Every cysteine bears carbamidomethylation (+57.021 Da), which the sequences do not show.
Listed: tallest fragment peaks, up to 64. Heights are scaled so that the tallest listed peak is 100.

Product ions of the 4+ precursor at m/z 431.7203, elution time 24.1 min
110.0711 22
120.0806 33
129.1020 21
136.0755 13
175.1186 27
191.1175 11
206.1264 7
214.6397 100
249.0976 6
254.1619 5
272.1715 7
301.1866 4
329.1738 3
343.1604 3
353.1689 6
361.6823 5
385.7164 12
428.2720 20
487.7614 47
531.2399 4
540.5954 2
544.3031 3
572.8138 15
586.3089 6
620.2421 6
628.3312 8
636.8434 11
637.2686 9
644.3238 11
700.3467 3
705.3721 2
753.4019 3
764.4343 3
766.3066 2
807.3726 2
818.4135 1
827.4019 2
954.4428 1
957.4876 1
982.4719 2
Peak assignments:
* 175.1186 = y1
* 428.2720 = y3
* 214.6397 = y3 2+
* 329.1738 = y5 2+
* 385.7164 = y6 2+
* 487.7614 = y8 2+
* 544.3031 = y9 2+
* 572.8138 = y10 2+
* 636.8434 = y11 2+
* 705.3721 = y12 2+
* 637.2686 = b6
* 807.3726 = b8
* 954.4428 = b9
* 206.1264 = y3-NH3 2+
* 753.4019 = y6-NH3
* 957.4876 = y8-NH3
* 628.3312 = y11-NH3 2+
* 620.2421 = b6-NH3
* 254.1619 = int PR
* 343.1604 = int LND
* 110.0711 = imm. H
* 120.0806 = imm. F
Putative peptide: ANEHQGIGFLNDPRR, probability 99%
Mods: none
Elemental formula: C73H114N26O23
Theoretical neutral mass: 1722.8550 Da
Error: -1.7 ppm
Backbone bonds with an ion: 10 of 14
Protein match: Regulator of nonsense transcripts 1 (UPF1, Q92900)
Location: 855-869
Protein's organism: Homo sapiens
Precursor neutral mass: 1722.852 Da
Residues whose order the peaks leave open: A1-E3, N11-D12, P13-R14

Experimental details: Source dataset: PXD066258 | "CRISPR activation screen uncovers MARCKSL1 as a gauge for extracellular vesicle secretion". The material is from Homo sapiens. Digestion protease: trypsin. These are HCD spectra.